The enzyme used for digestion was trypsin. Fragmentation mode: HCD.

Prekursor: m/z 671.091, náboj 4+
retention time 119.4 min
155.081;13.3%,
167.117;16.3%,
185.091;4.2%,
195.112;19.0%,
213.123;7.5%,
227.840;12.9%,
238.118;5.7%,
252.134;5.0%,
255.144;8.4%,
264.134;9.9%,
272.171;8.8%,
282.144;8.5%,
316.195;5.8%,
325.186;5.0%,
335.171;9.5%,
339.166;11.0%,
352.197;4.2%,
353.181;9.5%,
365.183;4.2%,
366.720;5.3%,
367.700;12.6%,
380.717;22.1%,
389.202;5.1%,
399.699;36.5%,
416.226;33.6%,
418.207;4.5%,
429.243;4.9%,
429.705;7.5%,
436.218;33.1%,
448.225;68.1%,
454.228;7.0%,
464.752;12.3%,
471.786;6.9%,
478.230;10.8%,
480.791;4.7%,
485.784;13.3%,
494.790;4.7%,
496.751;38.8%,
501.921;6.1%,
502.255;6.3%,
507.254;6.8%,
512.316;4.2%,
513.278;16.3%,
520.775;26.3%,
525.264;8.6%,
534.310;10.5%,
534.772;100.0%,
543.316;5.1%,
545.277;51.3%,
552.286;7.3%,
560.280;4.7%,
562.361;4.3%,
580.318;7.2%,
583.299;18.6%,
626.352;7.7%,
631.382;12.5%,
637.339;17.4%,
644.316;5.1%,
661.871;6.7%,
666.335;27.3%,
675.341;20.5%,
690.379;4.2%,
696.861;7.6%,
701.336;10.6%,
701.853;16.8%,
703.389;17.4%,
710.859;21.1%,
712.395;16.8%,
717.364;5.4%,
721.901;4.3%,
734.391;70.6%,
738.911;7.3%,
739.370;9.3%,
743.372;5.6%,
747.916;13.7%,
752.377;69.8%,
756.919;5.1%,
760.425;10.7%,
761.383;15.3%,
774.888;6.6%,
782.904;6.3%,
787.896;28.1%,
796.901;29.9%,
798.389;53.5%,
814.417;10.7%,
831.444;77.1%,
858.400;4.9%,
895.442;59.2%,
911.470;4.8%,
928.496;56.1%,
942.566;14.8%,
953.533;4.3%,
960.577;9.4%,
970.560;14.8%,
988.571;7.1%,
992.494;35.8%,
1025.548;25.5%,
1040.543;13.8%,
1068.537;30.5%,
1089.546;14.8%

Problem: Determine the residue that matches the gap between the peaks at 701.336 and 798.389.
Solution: Here the gap is 97.053, a match for proline (P) with its residue mass of 97.053.

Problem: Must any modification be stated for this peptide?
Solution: Yes, report a TMTpro tag on the N-terminus, phosphorylation on S3 and oxidation on M19.

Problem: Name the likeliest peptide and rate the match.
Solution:
1) (tmtpro)-TRS(ph)EPLPPSATAPPPPGPM(ox)QPR, probability 85%
2) (tmtpro)-T(ph)RSEPLPPSATAPPPPGPM(ox)QPR, probability 10%
The doubt is over which residue is modified.

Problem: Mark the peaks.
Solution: 272.171 y2; 644.316 y5; 701.336 y6; 798.389 y7; 399.699 y7^2; 895.442 y8; 448.225 y8^2; 992.494 y9; 496.751 y9^2; 1089.546 y10; 545.277 y10^2; 562.361 b2; 365.183 b3^2; 858.400 b4; 429.705 b4^2; 478.230 b5^2; 1068.537 b6; 534.772 b6^2; 583.299 b7^2; 675.341 b9^2; 710.859 b10^2; 761.383 b11^2; 796.901 b12^2; 255.144 y2-NH3; 580.318 y5-CH4SO; 637.339 y6-CH4SO; 734.391 y7-CH4SO; 367.700 y7-CH4SO^2; 831.444 y8-CH4SO; 416.226 y8-CH4SO^2; 928.496 y9-CH4SO; 464.752 y9-CH4SO^2; 1025.548 y10-CH4SO; 513.278 y10-CH4SO^2; 631.382 b3-H3PO4; 316.195 b3-H3PO4^2; 760.425 b4-H3PO4; 380.717 b4-H3PO4^2; 429.243 b5-H3PO4^2; 970.560 b6-H3PO4; 485.784 b6-H3PO4^2; 534.310 b7-H3PO4^2; 626.352 b9-H3PO4^2; 666.335 b9-H2O^2; 661.871 b10-H3PO4^2; 701.853 b10-H2O^2; 712.395 b11-H3PO4^2; 752.377 b11-H2O^2; 747.916 b12-H3PO4^2; 787.896 b12-H2O^2; 1040.543 a6; 155.081 internal PG; 167.117 internal PP-CO; 185.091 internal PS; 195.112 internal PP; 252.134 internal PPG; 264.134 internal PPS-H2O; 282.144 internal PPS; 353.181 internal PPSA; 454.228 internal PPSAT; 525.264 internal PPSATA

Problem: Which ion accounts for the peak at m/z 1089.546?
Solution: m/z 1089.546 is identified as y10, representing the last 10 residues (PPPPGPMQPR), charge 1+.

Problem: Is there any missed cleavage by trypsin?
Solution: Yes: after R2 (1 in all).

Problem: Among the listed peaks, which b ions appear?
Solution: b2, b3, b4, b5, b6, b7, b9, b10, b11 and b12.